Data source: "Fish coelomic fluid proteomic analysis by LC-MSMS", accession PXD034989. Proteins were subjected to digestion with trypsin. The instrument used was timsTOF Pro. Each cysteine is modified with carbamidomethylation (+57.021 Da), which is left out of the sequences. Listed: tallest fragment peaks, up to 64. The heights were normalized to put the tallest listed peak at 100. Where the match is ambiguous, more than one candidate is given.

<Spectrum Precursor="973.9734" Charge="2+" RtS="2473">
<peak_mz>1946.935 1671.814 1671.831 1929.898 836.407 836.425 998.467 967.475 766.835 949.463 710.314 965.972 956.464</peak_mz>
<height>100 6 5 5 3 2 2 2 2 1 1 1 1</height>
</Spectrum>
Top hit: SSTPNNHFLSTACNVAVK (0.60)
Explained peaks: y15++ (836.425), y9 (949.463), b9 (998.467), y15 (1671.831), precursor (1946.935)